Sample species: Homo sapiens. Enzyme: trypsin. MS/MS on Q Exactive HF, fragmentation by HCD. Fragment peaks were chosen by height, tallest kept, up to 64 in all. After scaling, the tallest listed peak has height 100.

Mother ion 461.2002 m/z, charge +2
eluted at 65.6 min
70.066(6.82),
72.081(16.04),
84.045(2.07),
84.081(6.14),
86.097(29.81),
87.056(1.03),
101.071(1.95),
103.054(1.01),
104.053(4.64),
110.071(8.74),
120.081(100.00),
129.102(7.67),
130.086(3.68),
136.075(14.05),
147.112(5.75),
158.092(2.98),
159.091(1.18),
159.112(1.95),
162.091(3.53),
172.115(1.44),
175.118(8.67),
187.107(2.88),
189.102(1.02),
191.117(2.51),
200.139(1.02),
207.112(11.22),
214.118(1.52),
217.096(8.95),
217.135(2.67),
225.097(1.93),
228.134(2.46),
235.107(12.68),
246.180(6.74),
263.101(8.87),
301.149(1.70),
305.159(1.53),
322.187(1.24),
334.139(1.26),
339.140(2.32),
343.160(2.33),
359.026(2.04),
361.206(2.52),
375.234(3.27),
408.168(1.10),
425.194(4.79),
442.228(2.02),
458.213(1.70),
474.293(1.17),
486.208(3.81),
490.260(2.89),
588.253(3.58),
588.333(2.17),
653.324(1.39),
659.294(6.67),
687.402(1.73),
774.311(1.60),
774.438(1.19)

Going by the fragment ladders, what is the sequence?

Precursor m/z 461.2002 at 2+ works out to 920.386 Da neutral mass.

The y ladder begins at 19.018 (water plus a proton) and is read from the C-terminus:
y1 175.118: +156.100 = R
y2 322.187: +147.069 = F
y3 425.194: +103.007 = C
y4 588.253: +163.059 = Y
y5 659.294: +71.041 = A
What remains between the final y ion and the whole peptide (MH+)? 262.10 = a mass that would fit D + F, or M + M

We read the b series from the N-terminus, starting from a proton (1.007):
b2 263.101: +262.094 = a mass that would fit D + F, or M + M
b3 334.139: +71.038 = A

Partial sequence: (262.094 Da)AYCFR.

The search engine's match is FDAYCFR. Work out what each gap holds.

FD weighs 262.095, for the gap of 262.094.
Peptide mass: 920.385 Da (calculated).

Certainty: 99%
Fragment ions: 120.081 immonium F | 136.075 immonium Y | 158.092 y1-NH3 | 175.118 y1 | 235.107 a2 | 263.101 b2 | 305.159 y2-NH3 | 322.187 y2 | 334.139 b3 | 408.168 y3-NH3 | 425.194 y3 | 588.253 y4 | 659.294 y5
Likely interfering peptide: FSVNLDVK, 2+, precursor 461.26. Ions: 147.112 y1 | 246.180 y2 | 361.206 y3 | 474.293 y4 | 588.333 y5 | 687.402 y6